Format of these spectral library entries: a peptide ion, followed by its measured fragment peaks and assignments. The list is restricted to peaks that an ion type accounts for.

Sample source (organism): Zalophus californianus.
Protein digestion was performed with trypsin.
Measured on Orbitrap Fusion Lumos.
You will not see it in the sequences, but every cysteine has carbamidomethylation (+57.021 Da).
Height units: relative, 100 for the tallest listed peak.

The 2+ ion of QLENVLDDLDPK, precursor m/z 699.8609
{129.103, 19%} (y1-H2O)|{147.113, 15%} (y1)|{185.093, 10%} (int(DP-CO))|{213.088, 27%} (int(DP))|{214.156, 24%} (a2)|{224.140, 8%} (b2-H2O)|{225.125, 12%} (b2-NH3)|{226.083, 8%} (int(EN-H2O))|{226.156, 13%} (y2-H2O)|{242.151, 8%} (b2)
{244.094, 44%} (int(EN))|{244.167, 100%} (y2)|{354.168, 10%} (b3-NH3)|{468.213, 10%} (b4-NH3)|{567.282, 13%} (b5-NH3)|{587.309, 8%} (y5)|{702.335, 15%} (y6)|{815.419, 29%} (y7)|{909.442, 7%} (b8-H2O)|{1028.528, 10%} (y9)
{1137.549, 22%} (b10-H2O)|{1157.575, 12%} (y10)
Match confidence: 99%